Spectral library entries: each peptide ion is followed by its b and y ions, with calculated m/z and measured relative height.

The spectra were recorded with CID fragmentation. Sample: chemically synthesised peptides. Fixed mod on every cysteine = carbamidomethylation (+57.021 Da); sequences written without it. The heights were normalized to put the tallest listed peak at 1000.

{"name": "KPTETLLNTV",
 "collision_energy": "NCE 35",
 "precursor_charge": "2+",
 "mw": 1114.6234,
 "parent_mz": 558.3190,
 "mz": [219.134,226.155,279.150,327.203,333.177,335.692,392.234,446.261,449.256,456.245,499.779,660.393,670.377,783.461,789.435,890.483,897.504,987.536,998.552],
 "rel": [186,55,2,32,122,1,8,80,58,117,1000,76,218,572,15,33,461,2,149],
 "annotation": ["y2","b2","b5(2+)","b3","y3","b6(2+)","b7(2+)","y4","b8(2+)","b4","b9(2+)","y6","b6","b7","y7","y8","b8","y9","b9"]}

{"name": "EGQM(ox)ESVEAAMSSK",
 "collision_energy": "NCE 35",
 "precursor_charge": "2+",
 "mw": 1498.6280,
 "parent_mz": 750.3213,
 "mz": [234.145,315.130,321.177,362.171,452.217,462.165,523.254,591.208,593.260,594.292,657.289,678.240,685.800,723.334,777.308,822.403,906.351,909.435,977.388,1038.477,1048.425,1179.466,1185.513,1266.498,1313.571,1353.530,1370.593],
 "rel": [64,19,352,22,487,36,448,50,110,521,134,54,38,1000,54,310,49,712,68,324,76,102,149,33,4,39,14],
 "annotation": ["y2","b3","y3","y7(2+)","y4","b4","y5","b5","y11(2+)","y6","y12(2+)","b6","y13(2+)","y7","b7","y8","b8","y9","b9","y10","b10","b11","y11","b12","y12","b13","y13"]}

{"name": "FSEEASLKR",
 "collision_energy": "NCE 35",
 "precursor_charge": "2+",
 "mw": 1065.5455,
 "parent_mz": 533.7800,
 "mz": [175.119,235.108,252.169,287.687,303.214,352.208,364.150,416.730,446.724,460.246,493.193,503.330,564.230,574.367,651.262,703.410,764.346,832.452,892.441,919.484],
 "rel": [134,167,5,28,122,57,75,572,6,1000,167,551,59,785,20,759,60,673,32,162],
 "annotation": ["y1","b2","y4(2+)","y5(2+)","y2","y6(2+)","b3","y7(2+)","b8(2+)","y8(2+)","b4","y4","b5","y5","b6","y6","b7","y7","b8","y8"]}

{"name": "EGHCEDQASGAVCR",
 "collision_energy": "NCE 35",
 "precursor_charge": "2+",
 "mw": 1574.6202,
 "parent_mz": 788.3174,
 "mz": [324.130,335.150,428.648,434.218,484.161,505.255,536.193,562.277,613.203,621.246,626.756,649.309,695.285,701.262,720.346,723.796,728.230,848.404,856.289,927.326,963.431,1014.358,1071.380,1092.474,1142.417,1241.485,1252.505,1389.563,1401.516],
 "rel": [48,93,1,98,35,48,2,166,47,2,33,293,1000,2,182,167,153,321,62,98,212,56,22,193,60,68,254,1,22],
 "annotation": ["b3","y2","b7(2+)","y3","b4","y4","b10(2+)","y5","b5","b12(2+)","y11(2+)","y6","y12(2+)","b13(2+)","y7","y13(2+)","b6","y8","b7","b8","y9","b9","b10","y10","b11","b12","y11","y12","b13"]}

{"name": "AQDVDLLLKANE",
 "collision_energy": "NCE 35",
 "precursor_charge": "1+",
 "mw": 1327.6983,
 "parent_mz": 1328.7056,
 "mz": [461.235,529.225,574.320,642.309,687.404,755.393,800.488,868.477,915.515,996.572,1014.583,1067.609,1129.610,1181.652,1257.668],
 "rel": [84,22,163,57,73,204,164,375,69,111,165,1000,54,758,7],
 "annotation": ["y4","b5","y5","b6","y6","b7","y7","b8","y8","b9","y9","b10","y10","b11","y11"]}

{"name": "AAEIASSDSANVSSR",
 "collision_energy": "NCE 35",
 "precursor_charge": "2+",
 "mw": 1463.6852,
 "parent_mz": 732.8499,
 "mz": [262.151,272.124,349.183,385.208,448.251,456.245,461.715,505.231,543.277,562.294,597.291,630.309,633.331,661.813,697.331,720.363,745.336,832.368,835.390,903.405,922.422,1009.454,1017.448,1080.492,1116.517,1193.576,1203.549,1290.581,1322.618],
 "rel": [104,112,612,151,184,295,1,6,144,365,92,91,202,116,11,276,67,129,477,143,482,1000,136,621,657,92,151,23,3],
 "annotation": ["y2","b3","y3","b4","y4","b5","y9(2+)","y10(2+)","b6","y5","y12(2+)","b7","y6","y13(2+)","y14(2+)","y7","b8","b9","y8","b10","y9","y10","b11","y11","b12","y12","b13","b14","y13"]}

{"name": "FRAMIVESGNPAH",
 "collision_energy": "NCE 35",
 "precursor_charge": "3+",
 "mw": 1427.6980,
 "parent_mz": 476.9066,
 "mz": [156.077,162.587,188.111,219.608,227.114,248.119,253.631,291.635,304.177,310.173,324.167,356.156,359.707,375.214,405.691,424.228,438.210,462.233,467.744,495.231,496.255,506.254,527.753,553.277,563.271,582.263,601.803,619.338,637.322,641.322,711.306,718.407,810.374,847.449,923.458,991.503],
 "rel": [69,4,1,8,25,9,13,287,16,86,318,231,743,9,261,1000,299,83,612,721,346,76,3,312,26,795,31,564,68,5,479,499,18,152,4,6],
 "annotation": ["y1","y3(2+)","b3(2+)","y4(2+)","y2","y5(2+)","b4(2+)","y6(2+)","b2","b5(2+)","y3","y7(2+)","b6(2+)","b3","y8(2+)","b7(2+)","y4","y9(2+)","b8(2+)","y5","b9(2+)","b4","y10(2+)","b10(2+)","y11(2+)","y6","b11(2+)","b5","b12(2+)","y12(2+)","y7","b6","y8","b7","y9","b9"]}

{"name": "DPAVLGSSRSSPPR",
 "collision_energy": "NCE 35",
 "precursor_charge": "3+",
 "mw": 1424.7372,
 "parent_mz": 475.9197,
 "mz": [175.119,185.116,213.087,228.632,272.148,272.172,284.124,350.198,369.224,383.193,393.714,437.230,442.235,456.257,465.741,485.751,496.277,522.283,529.267,543.289,553.298,571.817,607.336,626.320,640.330,699.390,727.362,786.422,883.463,970.495,1057.527],
 "rel": [25,41,56,6,10,10,273,30,67,352,49,164,118,57,1000,21,280,967,60,80,58,270,310,42,77,11,6,23,3,3,1],
 "annotation": ["y1","y3(2+)","b2","y4(2+)","y5(2+)","y2","b3","y6(2+)","y3","b4","y7(2+)","y8(2+)","b9(2+)","y4","y9(2+)","b10(2+)","b5","y10(2+)","b11(2+)","y5","b6","y11(2+)","y12(2+)","b13(2+)","b7","y6","b8","y7","b9","b10","b11"]}

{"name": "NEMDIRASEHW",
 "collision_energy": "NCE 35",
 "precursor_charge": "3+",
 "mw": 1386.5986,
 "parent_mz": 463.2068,
 "mz": [205.097,244.093,315.138,342.156,375.133,380.176,393.188,415.695,449.730,459.211,471.199,490.160,507.244,523.732,558.231,572.764,592.262,603.244,629.268,637.285,785.369,830.383,917.415,1013.480,1046.457],
 "rel": [104,193,3,18,33,14,89,12,1000,1,22,175,317,7,17,967,264,13,54,193,1,3,1,1,2],
 "annotation": ["y1","b2","y5(2+)","y2","b3","b6(2+)","y6(2+)","b7(2+)","y7(2+)","b8(2+)","y3","b4","y8(2+)","b9(2+)","y4","y9(2+)","b10(2+)","b5","y5","y10(2+)","y6","b7","b8","y8","b9"]}

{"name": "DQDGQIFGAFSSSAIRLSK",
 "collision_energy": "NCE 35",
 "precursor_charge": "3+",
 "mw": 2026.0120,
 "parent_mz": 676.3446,
 "mz": [234.145,244.093,252.169,344.229,347.229,359.120,416.141,431.261,503.330,544.200,548.311,583.830,612.341,616.414,657.284,685.875,687.451,742.417,774.483,804.352,806.446,834.957,861.374,861.515,892.471,897.444,932.411,940.961,948.547,956.500,1079.479,1095.616,1166.653,1223.674,1370.743,1411.612],
 "rel": [8,37,4,5,5,23,11,8,11,25,33,42,97,31,136,185,14,218,20,19,86,264,25,25,1000,11,12,18,23,14,4,4,1,5,1,1],
 "annotation": ["y2","b2","y4(2+)","y6(2+)","y3","b3","b4","y8(2+)","y4","b5","y10(2+)","y11(2+)","y12(2+)","y5","b6","y13(2+)","y6","y14(2+)","y7","b7","y15(2+)","y16(2+)","b8","y8","y17(2+)","b17(2+)","b9","b18(2+)","y9","y18(2+)","b10","y10","y11","y12","y13","b14"]}

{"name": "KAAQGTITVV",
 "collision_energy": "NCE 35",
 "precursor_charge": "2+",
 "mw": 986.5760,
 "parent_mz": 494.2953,
 "mz": [200.139,217.155,271.176,279.156,318.202,335.698,386.222,399.235,431.286,435.756,456.257,532.334,557.304,589.356,670.388,717.414,771.436,788.451,859.488,870.504],
 "rel": [6,104,42,1,68,2,63,64,29,1000,11,6,44,32,165,27,291,9,1,362],
 "annotation": ["b2","y2","b3","b6(2+)","y3","b7(2+)","b8(2+)","b4","y4","b9(2+)","b5","y5","b6","y6","b7","y7","b8","y8","y9","b9"]}

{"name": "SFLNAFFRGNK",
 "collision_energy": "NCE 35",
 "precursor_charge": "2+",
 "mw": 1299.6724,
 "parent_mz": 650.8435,
 "mz": [235.108,261.156,311.177,318.177,348.192,420.230,462.235,474.278,477.251,492.259,520.769,533.793,577.791,607.327,621.347,680.340,768.415,827.409,839.452,953.495,983.510,1040.531,1066.579,1154.574,1213.648],
 "rel": [271,34,3,73,107,47,64,172,369,4,8,1000,28,160,419,36,787,23,545,686,188,60,256,212,1],
 "annotation": ["b2","y2","y5(2+)","y3","b3","y7(2+)","b4","y4","y8(2+)","b8(2+)","b9(2+)","y9(2+)","b10(2+)","y10(2+)","y5","b6","y6","b7","y7","y8","b8","b9","y9","b10","y10"]}